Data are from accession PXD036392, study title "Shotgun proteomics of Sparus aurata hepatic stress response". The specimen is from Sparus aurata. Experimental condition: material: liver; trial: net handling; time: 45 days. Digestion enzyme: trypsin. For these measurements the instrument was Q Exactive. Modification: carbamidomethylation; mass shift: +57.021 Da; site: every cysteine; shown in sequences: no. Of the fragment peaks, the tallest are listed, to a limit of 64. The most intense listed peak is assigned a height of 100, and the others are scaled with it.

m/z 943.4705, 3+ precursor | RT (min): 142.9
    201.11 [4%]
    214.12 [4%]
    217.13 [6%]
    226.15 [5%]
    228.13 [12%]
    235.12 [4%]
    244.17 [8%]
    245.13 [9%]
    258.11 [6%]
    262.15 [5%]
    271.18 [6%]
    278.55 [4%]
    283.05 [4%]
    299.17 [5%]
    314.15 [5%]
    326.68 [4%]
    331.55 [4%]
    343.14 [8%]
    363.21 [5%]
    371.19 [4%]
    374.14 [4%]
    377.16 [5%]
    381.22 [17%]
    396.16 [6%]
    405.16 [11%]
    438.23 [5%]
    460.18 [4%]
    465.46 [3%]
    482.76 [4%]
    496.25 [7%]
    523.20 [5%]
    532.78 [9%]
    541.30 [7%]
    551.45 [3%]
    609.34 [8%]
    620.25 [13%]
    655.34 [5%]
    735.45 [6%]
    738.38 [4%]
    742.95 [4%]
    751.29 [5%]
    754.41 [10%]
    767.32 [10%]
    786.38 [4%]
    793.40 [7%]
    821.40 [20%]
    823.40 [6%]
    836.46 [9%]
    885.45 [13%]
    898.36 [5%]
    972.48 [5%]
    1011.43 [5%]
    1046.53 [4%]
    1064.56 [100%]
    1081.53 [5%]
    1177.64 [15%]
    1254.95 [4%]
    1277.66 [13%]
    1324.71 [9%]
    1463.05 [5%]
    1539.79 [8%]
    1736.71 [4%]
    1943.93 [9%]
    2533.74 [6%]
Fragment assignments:
244.17,y2
381.22,y3
496.25,y4
609.34,y5
836.46,y7
1064.56,y9
532.78,y9²⁺
1177.64,y10
1324.71,y11
1539.79,y13
1943.93,y16
972.48,y16²⁺
228.13,b3
299.17,b4
541.30,b6
655.34,b7
754.41,b8
885.45,b9
226.15,y2-H2O
363.21,y3-H2O
1046.53,y9-H2O
271.18,a4
214.12,int NV
217.13,int PF-CO
235.12,int HP
245.13,int PF
258.11,int GAE
343.14,int PMN
371.19,int GAEL
405.16,int PFC
523.20,int FCSQ
620.25,int PFCSQ
767.32,int PFCSQF
Assignment: AVGAELNVMPFCSQFIPMNIIDHPK
Posterior probability: 99%
Modified residues: only the fixed ones
Formula: C127H198N32O35S3
Calculated mass: 2827.3859 Da
Intensity explained: 68%
Cleavages seen: 15 of 24
Protein: 10-formyltetrahydrofolate dehydrogenase (ALDH1L2, A0A671WGF7)
Position in protein: 97-121
Protein's organism: Sparus aurata
Measured neutral mass: 2827.390 Da